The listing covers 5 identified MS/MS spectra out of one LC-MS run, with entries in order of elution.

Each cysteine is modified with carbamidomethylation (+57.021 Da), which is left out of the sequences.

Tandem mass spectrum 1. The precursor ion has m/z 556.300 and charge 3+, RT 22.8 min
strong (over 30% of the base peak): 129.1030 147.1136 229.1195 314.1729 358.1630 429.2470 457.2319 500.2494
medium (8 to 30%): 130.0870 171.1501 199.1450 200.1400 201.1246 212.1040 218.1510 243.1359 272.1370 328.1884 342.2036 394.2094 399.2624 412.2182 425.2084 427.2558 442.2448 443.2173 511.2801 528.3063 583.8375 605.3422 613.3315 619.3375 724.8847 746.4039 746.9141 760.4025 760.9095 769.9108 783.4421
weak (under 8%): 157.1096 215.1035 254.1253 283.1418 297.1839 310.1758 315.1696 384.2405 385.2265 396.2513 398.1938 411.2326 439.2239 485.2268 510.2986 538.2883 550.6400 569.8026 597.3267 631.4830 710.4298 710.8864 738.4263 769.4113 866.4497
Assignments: y1 (147.1136); y2 (218.1510); y4 (429.2470); y8 (783.4421); y11^2 (583.8375); b2 (272.1370); b3 (385.2265); b4 (500.2494); b5 (613.3315); b7^2 (442.2448); b10^2 (569.8026); b11^2 (619.3375); b13^2 (724.8847); b14^2 (760.4025); y1-H2O (129.1030); y1-NH3 (130.0870); y2-H2O (200.1400); y2-NH3 (201.1246); y3-NH3 (315.1696); y4-NH3 (412.2182); y14-H2O^2 (746.4039); b2-H2O (254.1253); b7-NH3 (866.4497); internal PN (212.1040); internal DL (229.1195); internal PNA (283.1418); internal LDI (342.2036); internal DLDI (457.2319); b14^2 13C (760.9095)
Sequences that fit:
* RDLDINRPGTVPNAK selected as M+1 (90%)

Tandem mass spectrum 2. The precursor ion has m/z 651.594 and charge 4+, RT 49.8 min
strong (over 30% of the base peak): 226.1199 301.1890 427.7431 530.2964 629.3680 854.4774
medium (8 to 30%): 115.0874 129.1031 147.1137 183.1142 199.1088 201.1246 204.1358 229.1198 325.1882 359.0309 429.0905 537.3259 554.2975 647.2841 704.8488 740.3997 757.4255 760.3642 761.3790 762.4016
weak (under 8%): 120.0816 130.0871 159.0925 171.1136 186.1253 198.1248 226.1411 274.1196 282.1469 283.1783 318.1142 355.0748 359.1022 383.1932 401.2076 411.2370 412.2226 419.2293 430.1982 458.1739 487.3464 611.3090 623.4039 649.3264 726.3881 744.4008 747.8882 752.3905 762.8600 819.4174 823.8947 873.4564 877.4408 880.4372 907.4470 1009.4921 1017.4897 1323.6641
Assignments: y1 (147.1137); y2 (204.1358); y3 (301.1890); y5 (530.2964); y6 (629.3680); y7 (757.4255); y8 (854.4774); y8^2 (427.7431); y21^3 (726.3881); b2 (229.1198); b8 (877.4408); y1-H2O (129.1031); y1-NH3 (130.0871); y2-H2O (186.1253); y3-H2O (283.1783); y4-H2O (411.2370); y4-NH3 (412.2226); y7-NH3 (740.3997); y8-NH3^2 (419.2293); b6-H2O (611.3090); a2 (201.1246); internal GL (171.1136); internal PQ-CO (198.1248); internal PT (199.1088); internal PQ (226.1199); internal MAD (318.1142); internal PQV (325.1882); internal PTTT (401.2076); internal PQVTQ (554.2975); internal PTTTTF (649.3264); F immonium (120.0816)
Sequences that fit:
* LDPTTTTFLKMADSGGLPQVTQPGK (90%)

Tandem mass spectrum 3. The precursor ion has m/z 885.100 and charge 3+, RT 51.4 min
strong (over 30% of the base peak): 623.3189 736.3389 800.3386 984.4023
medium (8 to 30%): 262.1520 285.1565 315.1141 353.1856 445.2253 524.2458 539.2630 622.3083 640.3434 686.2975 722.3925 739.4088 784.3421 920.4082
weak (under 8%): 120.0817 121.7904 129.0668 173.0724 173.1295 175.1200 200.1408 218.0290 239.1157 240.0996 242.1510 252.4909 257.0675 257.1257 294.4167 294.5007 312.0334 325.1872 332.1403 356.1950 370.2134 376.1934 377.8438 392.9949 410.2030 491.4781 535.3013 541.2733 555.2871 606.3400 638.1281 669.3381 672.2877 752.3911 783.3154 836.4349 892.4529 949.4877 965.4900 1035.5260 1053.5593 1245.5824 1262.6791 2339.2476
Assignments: y1 (175.1200); y2 (262.1520); y3 (376.1934); y4 (539.2630); y5 (686.2975); y6 (800.3386); b2 (257.1257); b3 (370.2134); b5 (541.2733); b6 (640.3434); b7 (739.4088); y6-CH4SO (736.3389); y6-NH3 (783.3154); b2-H2O (239.1157); b2-NH3 (240.0996); b3-NH3 (353.1856); b4-NH3 (410.2030); b5-NH3 (524.2458); b6-NH3 (623.3189); b7-NH3 (722.3925); b8-NH3 (836.4349); b10-NH3 (1035.5260); internal QI (242.1510); internal IGN (285.1565); internal NLQ (356.1950); F immonium (120.0817)
Sequences that fit:
* QQIGNVVNQANLQLFWNM[Oxidation]YNSR (90%)

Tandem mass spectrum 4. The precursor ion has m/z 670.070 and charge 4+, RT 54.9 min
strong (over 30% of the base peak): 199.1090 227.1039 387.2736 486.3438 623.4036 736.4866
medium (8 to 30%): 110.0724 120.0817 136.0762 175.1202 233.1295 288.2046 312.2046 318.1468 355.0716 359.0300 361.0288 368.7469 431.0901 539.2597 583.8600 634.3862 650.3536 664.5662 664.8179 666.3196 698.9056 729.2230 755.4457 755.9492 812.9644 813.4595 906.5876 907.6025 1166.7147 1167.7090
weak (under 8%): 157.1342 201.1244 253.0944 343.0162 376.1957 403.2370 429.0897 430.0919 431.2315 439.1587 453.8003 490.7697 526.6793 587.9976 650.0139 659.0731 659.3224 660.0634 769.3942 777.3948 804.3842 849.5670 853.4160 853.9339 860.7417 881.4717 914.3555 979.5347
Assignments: y1 (175.1202); y2 (288.2046); y3 (387.2736); y4 (486.3438); y5 (623.4036); y5^2 (312.2046); y6 (736.4866); y6^2 (368.7469); y7 (849.5670); y8 (906.5876); y8^2 (453.8003); y10 (1166.7147); y10^2 (583.8600); y11^2 (634.3862); y12^2 (698.9056); y13^2 (755.4457); y14^2 (812.9644); y15^3 (587.9976); y17^3 (650.0139); internal TP (199.1090); internal HD (253.0944); internal PYG (318.1468); internal PYGL (431.2315); internal DGEH (439.1587); H immonium (110.0724); Y immonium (136.0762); y13^2 13C (755.9492); y14^2 13C (813.4595); y10 13C (1167.7090)
Sequences that fit:
* [Acetyl]-PECWDGEHDIETPYGLLHVVIR (90%)

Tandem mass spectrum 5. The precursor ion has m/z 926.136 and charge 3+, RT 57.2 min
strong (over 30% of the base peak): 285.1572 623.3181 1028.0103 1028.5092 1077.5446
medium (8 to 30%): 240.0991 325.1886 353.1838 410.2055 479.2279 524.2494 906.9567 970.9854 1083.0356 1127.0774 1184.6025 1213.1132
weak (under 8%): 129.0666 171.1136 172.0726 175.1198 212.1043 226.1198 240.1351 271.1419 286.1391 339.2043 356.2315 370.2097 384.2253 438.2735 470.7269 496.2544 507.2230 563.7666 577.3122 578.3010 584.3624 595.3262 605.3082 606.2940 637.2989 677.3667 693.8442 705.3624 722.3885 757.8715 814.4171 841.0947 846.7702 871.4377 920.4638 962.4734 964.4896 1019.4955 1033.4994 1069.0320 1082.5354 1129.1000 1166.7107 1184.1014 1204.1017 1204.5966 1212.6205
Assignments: y1 (175.1198); y7^2 (470.7269); y8^2 (563.7666); y9^2 (637.2989); y10^2 (693.8442); y11^2 (757.8715); y12^2 (814.4171); y13^2 (871.4377); y14^2 (906.9567); y15^2 (970.9854); y16^2 (1028.0103); y17^2 (1077.5446); y18^2 (1127.0774); y19^2 (1184.1014); y20^2 (1212.6205); b2 (240.0991); b3 (353.1838); b4 (410.2055); b5 (524.2494); b6 (623.3181); b7 (722.3885); b9 (964.4896); y15-NH3^2 (962.4734); y16-NH3^2 (1019.4955); y17-NH3^2 (1069.0320); y20-NH3^2 (1204.1017); b5-NH3 (507.2230); b6-H2O (605.3082); b6-NH3 (606.2940); b7-NH3 (705.3624); a2 (212.1043); a3 (325.1886); a5 (496.2544); a6 (595.3262); prec-NH3^3 (920.4638); internal IG (171.1136); internal GN (172.0726); internal GNV (271.1419); internal IGN (285.1572); internal GNVV (370.2097); internal IGNV (384.2253); y16^2 13C (1028.5092); y19^2 13C (1184.6025); y20-NH3^2 13C (1204.5966); y20^2 13C (1213.1132)
Sequences that fit:
* [Gln->pyro-Glu]-QQIGNVVNQANLQLFWNMYNSRR (99%)

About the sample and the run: The material is from Homo sapiens. Protease for the digest: trypsin. Dissociation method: HCD.